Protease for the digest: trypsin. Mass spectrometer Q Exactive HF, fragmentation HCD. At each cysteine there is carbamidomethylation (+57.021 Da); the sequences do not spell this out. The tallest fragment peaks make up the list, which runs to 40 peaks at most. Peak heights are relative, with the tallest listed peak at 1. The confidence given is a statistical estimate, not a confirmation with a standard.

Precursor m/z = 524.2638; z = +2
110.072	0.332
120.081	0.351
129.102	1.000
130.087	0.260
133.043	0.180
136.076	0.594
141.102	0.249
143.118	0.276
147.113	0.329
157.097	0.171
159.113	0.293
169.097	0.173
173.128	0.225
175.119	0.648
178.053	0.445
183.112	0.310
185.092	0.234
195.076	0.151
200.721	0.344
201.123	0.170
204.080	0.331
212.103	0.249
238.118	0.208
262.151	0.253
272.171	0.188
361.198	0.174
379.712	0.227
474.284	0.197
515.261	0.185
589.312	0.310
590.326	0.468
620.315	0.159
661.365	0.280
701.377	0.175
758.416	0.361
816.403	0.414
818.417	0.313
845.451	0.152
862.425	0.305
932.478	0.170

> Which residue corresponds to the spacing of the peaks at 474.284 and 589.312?
It works out to 115.028, which fits aspartate (D) (residue mass 115.027).

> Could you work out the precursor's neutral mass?
The calculation (m/z − 1.00728) × 2 returns 1046.513 Da.

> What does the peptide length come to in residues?
The peptide is 8 residues long.

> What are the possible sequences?
1. QTTQDIWR | high, 99%

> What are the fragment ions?
175.119 y1; 212.103 b2-H2O; 361.198 y2; 474.284 y3; 515.261 precursor-H2O^2; 589.312 y4; 818.417 y6
Likely interfering peptide: LSSPATLNSR (2+, m/z 523.29): 201.123 b2; 262.151 y2; 590.326 y5; 661.365 y6; 758.416 y7; 845.451 y8; 932.478 y9